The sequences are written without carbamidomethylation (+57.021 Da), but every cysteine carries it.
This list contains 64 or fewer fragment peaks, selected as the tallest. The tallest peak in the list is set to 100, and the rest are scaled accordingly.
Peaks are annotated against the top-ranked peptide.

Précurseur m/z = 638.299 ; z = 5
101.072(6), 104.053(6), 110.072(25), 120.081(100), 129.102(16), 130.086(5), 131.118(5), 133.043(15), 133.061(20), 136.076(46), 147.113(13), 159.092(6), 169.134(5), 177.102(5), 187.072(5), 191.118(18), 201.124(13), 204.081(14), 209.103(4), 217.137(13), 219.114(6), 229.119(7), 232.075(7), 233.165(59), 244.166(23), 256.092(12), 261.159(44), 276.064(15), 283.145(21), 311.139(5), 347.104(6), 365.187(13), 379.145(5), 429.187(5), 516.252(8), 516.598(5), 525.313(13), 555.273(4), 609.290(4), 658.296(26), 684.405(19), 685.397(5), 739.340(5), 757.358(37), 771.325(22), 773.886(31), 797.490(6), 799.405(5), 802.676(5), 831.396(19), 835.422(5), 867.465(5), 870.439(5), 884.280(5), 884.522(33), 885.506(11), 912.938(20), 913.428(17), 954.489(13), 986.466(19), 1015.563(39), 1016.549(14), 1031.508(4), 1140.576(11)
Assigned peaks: y1 = 147.113, y4 = 525.313, y8 = 867.465, y9 = 954.489, y10 = 1140.576, y14^2 = 773.886, y15^2 = 831.396, y16^2 = 912.938, y17^2 = 986.466, b3 = 429.187, b6 = 658.296, b7 = 757.358, b8 = 870.439, y1-H2O = 129.102, y1-NH3 = 130.086, b7-H2O = 739.340, internal AF-CO = 191.118, internal LD-CO = 201.124, internal CA-CO = 204.081, internal HA = 209.103, internal AF = 219.114, internal LD = 229.119, internal CA = 232.075, internal DC = 276.064, internal FY-CO = 283.145, internal FY = 311.139, internal CAF = 379.145, Imm-Q = 101.072, Imm-H = 110.072, Imm-F = 120.081, Imm-C(cam) = 133.043, Imm-Y = 136.076, Imm-W = 159.092
Top candidate: YQHTGAVLDCAFYDPTHAWSGGLDHQLK
Reliability: strong, 90%
Calculated monoisotopic mass: 3186.4618 Da
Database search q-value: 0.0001
Protein: Mitotic checkpoint protein BUB3 (BUB3, O43684)
Position in protein: 53-80

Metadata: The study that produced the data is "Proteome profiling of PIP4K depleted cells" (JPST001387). The material is from Homo sapiens. Experimental condition: strain: U2OS; material: cells. For digestion, trypsin was used. Instrument: Q Exactive.